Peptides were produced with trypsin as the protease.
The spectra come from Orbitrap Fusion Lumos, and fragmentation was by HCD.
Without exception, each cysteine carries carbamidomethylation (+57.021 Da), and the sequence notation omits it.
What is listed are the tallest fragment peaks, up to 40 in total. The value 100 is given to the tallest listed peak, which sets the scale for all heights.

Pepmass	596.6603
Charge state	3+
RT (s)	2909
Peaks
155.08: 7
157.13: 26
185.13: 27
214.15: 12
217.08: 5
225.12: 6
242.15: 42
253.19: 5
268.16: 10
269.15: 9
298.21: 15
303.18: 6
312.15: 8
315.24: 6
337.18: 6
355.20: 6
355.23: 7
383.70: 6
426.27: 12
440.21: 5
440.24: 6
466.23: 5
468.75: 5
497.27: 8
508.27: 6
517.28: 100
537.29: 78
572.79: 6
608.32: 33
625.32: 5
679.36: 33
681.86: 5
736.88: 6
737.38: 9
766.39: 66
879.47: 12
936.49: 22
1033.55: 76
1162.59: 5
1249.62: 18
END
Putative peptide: ALLQISEPGLSAAPHQR
How sure: 99%
Modifications: none; Chemical formula: C78H130N24O24; Calculated mass: 1786.9690 Da; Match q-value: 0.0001; Residues the ladder does not order: A1-L2, Q16-R17
Fragment ions:
- y2 +QR, 303.18
- y3 +H, 440.24
- y4 +P, 537.29
- y4²⁺, 269.15
- y5 +A, 608.32
- y6 +A, 679.36
- y7 +S, 766.39
- y7²⁺, 383.70
- y8 +L, 879.47
- y9 +G, 936.49
- y9²⁺, 468.75
- y10 +P, 1033.55
- y10²⁺, 517.28
- y11 +E, 1162.59
- y12 +S, 1249.62
- y12²⁺, 625.32
- y13²⁺ +I, 681.86
- b2 +AL, 185.13
- b3 +L, 298.21
- b4 +Q, 426.27
- y10-H2O²⁺, 508.27
- y11-H2O²⁺, 572.79
- y14-H2O²⁺, 736.88
- y14-NH3²⁺, 737.38
- a2, 157.13
- internal-PG, 155.08
- internal-LQ-CO, 214.15
- internal-SE, 217.08
- internal-LQ, 242.15
- internal-PGL, 268.16
- internal-PGLS, 355.20
- internal-LLQ, 355.23
- internal-PGLSAA, 497.27